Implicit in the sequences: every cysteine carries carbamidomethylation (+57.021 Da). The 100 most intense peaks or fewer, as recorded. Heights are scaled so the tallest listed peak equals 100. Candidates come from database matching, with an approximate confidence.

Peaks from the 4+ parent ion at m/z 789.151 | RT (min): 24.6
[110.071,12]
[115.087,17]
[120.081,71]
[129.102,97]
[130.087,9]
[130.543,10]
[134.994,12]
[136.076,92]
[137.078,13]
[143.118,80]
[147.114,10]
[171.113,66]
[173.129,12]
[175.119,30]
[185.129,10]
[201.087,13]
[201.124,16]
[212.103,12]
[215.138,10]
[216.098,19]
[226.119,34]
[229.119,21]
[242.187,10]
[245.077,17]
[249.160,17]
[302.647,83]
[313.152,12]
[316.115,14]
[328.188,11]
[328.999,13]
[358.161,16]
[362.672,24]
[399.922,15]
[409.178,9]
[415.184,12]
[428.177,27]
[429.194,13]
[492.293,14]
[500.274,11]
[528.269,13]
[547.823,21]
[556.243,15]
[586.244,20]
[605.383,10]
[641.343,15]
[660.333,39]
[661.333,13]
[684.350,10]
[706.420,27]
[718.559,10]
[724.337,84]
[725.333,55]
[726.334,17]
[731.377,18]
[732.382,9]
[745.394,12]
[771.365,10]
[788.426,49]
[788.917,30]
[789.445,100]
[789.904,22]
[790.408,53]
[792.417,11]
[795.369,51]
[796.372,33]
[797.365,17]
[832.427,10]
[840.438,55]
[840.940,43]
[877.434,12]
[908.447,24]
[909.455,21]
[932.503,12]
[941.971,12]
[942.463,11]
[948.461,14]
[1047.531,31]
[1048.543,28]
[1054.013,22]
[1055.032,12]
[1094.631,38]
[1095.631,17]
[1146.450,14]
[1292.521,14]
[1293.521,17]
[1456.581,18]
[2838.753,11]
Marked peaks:
175.119  y1
492.293  y4
605.383  y5
706.420  y6
1094.631  y9
547.823  y9++
840.438  y15++
1054.013  y19++
171.113  b2
415.184  b4
528.269  b5
641.343  b6
932.503  b8
1047.531  b9
143.118  a2
500.274  a5
313.152  PQS internal
316.115  AED internal
358.161  EDL internal
428.177  DPQS internal
429.194  AEDL internal
586.244  PNTTGD internal
120.081  immonium F
136.076  immonium Y
137.078  immonium Y M+1
840.940  y15++ M+1
1048.543  b9 M+1
1095.631  y9 M+1
Suggested sequence: VAEDLLKYDPQSDPNTTGDPYKTLFVAR (fairly confident, 90%)
Modified residues: none | Matched intensity: 38% | Cleavages seen: 12 of 27 | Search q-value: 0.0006 | Protein: RRM domain-containing protein (LOC100845610, I1I319) | Protein positions: 118-145 | Protein's organism: Brachypodium distachyon | Measured neutral mass: 3152.575 Da | Stretches of unproven order: V1-A2, E3-D4, K7-Y8, P10-D13, P14-D19, P20-K22, F25-A27

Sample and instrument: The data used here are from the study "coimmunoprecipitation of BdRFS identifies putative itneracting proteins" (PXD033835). Biological source: Brachypodium distachyon. Recorded for this sample: material: leaf; health: healthy; extract: co-immunoprecipitation eluate, in-gel trypsin digest. Digested with trypsin. For these measurements the instrument was Q Exactive HF and fragmentation was done by HCD.